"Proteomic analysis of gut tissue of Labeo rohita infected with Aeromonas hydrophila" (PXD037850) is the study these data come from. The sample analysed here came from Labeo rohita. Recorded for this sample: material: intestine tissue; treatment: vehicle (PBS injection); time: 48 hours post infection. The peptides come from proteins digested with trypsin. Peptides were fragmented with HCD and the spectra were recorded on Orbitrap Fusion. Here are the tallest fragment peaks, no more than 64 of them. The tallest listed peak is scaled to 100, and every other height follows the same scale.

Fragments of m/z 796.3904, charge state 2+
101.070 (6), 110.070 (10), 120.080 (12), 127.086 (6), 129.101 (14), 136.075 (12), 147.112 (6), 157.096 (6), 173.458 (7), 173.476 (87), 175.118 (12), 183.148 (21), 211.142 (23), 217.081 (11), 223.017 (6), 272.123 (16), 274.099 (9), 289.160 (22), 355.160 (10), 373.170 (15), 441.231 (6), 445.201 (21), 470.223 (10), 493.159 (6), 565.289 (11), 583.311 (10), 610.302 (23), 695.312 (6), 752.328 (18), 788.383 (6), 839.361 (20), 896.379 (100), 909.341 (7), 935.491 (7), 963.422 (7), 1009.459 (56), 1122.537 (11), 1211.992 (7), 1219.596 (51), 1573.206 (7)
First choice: VGDTPIIGSGGYADNR, probability 0.99
PTMs: none; Molecular formula: C67H106N20O25; Intensity explained: 69%; Cleavages seen: 11 of 15; Taxon: Labeo rohita; Residues whose order the peaks leave open: V1-G2, G11-D14
Ion assignments:
896.379: y9
1009.459: y10
1219.596: y12
211.142: int. PI
610.302: y12(2+)
289.160: y2
183.148: int. PI-28
839.361: y8
752.328: y7
272.123: b3
373.170: b4
129.101: a2
136.075: imm Y
175.118: y1
1122.537: y11
565.289: b6-18
217.081: int. DT
355.160: b4-18
470.223: b5
583.311: b6
274.099: int. GDT
695.312: y6
157.096: b2